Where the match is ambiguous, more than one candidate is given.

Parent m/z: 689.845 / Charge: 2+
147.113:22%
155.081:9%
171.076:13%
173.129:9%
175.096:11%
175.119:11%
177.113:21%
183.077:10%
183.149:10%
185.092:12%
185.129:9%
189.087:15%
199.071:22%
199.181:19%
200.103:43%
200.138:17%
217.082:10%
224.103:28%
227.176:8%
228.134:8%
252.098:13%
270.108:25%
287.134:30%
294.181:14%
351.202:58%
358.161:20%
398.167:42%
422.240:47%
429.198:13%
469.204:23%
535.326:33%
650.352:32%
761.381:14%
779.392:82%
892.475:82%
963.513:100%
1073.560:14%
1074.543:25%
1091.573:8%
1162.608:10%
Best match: ESAQAIEDLAGFK
Estimated confidence: very strong
Other candidates: n/a
Formula: C60H95N15O22; Cleavages seen: 11 of 12; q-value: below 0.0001
What each peak is:
* 963.513 = y9
* 779.392 = y7
* 892.475 = y8
* 351.202 = y3
* 422.240 = y4
* 200.103 = int(AQ)
* 398.167 = b4-18
* 535.326 = y5
* 650.352 = y6
* 287.134 = int(SAQ)
* 1074.543 = y10-17
* 270.108 = b3-18
* 469.204 = b5-18
* 199.071 = b2-18
* 147.113 = y1
* 358.161 = int(IED)
* 189.087 = a2
* 294.181 = y2
* 761.381 = y7-18
* 1073.560 = y10-18
* 429.198 = int(AIED)
* 217.082 = b2
* 1162.608 = y11
* 185.129 = int(AI)
* 1091.573 = y10

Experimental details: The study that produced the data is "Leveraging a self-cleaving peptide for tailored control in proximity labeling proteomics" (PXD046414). The biological source of the sample is Homo sapiens. Sample details: material: cells; extract: streptavidin pull-down of biotinylated proteins. Protease for the digest: trypsin. Tandem mass spectra were obtained on Q Exactive HF. Fragments with a clear isotope pattern were recalculated as singly charged ions.